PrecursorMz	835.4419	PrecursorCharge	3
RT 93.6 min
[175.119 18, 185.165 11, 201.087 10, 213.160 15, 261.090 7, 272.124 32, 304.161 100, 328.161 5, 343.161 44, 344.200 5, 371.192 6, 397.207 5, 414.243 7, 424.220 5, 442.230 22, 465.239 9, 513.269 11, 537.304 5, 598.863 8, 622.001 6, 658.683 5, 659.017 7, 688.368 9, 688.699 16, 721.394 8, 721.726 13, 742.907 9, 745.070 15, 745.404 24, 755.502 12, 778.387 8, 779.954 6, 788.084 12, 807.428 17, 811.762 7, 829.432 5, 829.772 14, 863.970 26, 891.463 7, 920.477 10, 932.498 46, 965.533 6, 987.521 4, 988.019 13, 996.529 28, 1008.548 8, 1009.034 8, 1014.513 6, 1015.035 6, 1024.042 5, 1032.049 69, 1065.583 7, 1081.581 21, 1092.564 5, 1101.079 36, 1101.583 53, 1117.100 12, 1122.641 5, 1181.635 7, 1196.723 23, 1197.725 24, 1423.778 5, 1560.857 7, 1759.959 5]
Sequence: AAEAVAQHLESLILEGSLRPDER
Estimated probability: 99%
Formula: C107H178N32O37; Precursor mass error: +0.3 ppm; Share of listed intensity explained: 72%; Bond coverage: 13 of 22; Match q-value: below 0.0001; Protein match: Pyruvate dehydrogenase complex repressor (Pden_4400, A1BAC0); Organism: Paracoccus denitrificans
Assignments:
175.119	y1 +R
304.161	y2 +E
465.239	y8(2+)
742.907	y13(2+)
807.428	y14(2+) +E
863.970	y15(2+) +L
932.498	y16(2+) +H
996.529	y17(2+) +Q
1032.049	y18(2+) +A
1081.581	y19(2+) +V
1117.100	y20(2+) +A
745.070	y20(3+)
788.084	y21(3+) +E
811.762	y22(3+) +A
272.124	b3 +AAE
343.161	b4 +A
442.230	b5 +V
513.269	b6 +A
778.387	b8 +QH
891.463	b9 +L
1101.079	b21(2+)
328.161	y5-17(2+)
987.521	y17-18(2+)
988.019	y17-17(2+)
424.220	b5-18
1092.564	b21-17(2+)
829.432	precursor-18(3+)
829.772	precursor-17(3+)
201.087	int(AE)
371.192	int(AEAV)
414.243	int(GSLR)
745.404	y20(3+)+i
1101.583	b21(2+)+i

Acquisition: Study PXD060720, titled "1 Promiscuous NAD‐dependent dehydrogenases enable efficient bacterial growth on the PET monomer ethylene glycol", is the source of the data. Sampled organism(s): Paracoccus denitrificans SD1. Recorded for this sample: material: cells. Proteins were proteolysed with trypsin. MS/MS on Orbitrap Exploris 480, fragmentation by HCD.